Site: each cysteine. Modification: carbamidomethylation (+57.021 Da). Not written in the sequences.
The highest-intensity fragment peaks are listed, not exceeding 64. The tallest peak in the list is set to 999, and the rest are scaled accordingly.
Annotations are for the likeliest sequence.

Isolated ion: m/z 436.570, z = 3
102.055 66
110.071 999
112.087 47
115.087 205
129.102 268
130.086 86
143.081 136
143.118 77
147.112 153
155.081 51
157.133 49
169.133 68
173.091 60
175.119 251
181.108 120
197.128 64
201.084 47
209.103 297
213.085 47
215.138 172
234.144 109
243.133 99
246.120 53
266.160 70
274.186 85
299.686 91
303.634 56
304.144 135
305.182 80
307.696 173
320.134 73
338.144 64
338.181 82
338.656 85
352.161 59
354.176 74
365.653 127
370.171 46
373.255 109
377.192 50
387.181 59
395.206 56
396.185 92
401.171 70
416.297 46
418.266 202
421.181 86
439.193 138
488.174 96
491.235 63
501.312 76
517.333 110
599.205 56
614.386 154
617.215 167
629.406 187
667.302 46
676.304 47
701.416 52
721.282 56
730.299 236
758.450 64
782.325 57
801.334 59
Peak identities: 102.055 -> immonium E, 110.071 -> immonium H, 129.102 -> y1-18, 130.086 -> y1-17, 147.112 -> y1, 234.144 -> y2, 266.160 -> b2, 304.144 -> b5^2, 305.182 -> y3, 307.696 -> y6^2, 338.656 -> b6-18^2, 377.192 -> b3-18, 387.181 -> b7-18^2, 395.206 -> b3, 396.185 -> b7^2, 418.266 -> y4, 517.333 -> y5, 614.386 -> y6, 676.304 -> b6-18, 701.416 -> y7
Candidates:
* HKEPDSPVLASK, 0.99
Mods: none
Elemental formula: C57H94N16O19
Monoisotopic mass: 1306.6881 Da
Share of listed intensity explained: 42%
Cleavages seen: 9 of 11
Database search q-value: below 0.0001
Source protein: Flavin-containing monooxygenase (MARPO_0122s0026, A0A2R6W9R8)
Species: Marchantia polymorpha
Order taken from the database: H1-K2, P4-D5

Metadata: The sample was sourced from Marchantia polymorpha. Sample details: run type: fraction series; material: thallus with rhizoids; pooled conditions: Tak-1, Tak-2, Mpfer-1, Mpmri-1; extract: strong cation exchange fractionation; fraction: SCX fraction 8. Proteolytic enzyme: trypsin. The fragmentation method was HCD, and the measurements were made on Q Exactive Plus.